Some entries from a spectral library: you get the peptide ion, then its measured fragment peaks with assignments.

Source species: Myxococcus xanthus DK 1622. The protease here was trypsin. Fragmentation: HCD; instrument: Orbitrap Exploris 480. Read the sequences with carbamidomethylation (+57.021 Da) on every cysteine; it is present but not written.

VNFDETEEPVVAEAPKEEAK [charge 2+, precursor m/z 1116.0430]
262.118|6 int. NF
313.954|8
394.857|5
405.332|8
407.473|6
456.108|6
476.097|6
476.228|10 y4
567.322|7
701.253|6
701.383|36 y6
724.375|7
772.424|22 y7
835.352|9 b7
865.330|8
901.460|11 y8
946.376|9 b8-H2O
947.372|11 b8-NH3
964.390|22 b8
972.504|35 y9
1009.491|12 y18^2
1067.002|10
1071.563|21 y10
1098.569|14
1107.542|21 precursor-NH3^2
1108.030|12
1160.493|12 b10
1170.633|7 y11
1267.689|100 y12
1396.731|19 y13
1525.786|16 y14
1526.761|15
1626.827|15 y15
1627.794|10
Chance of being right: 99%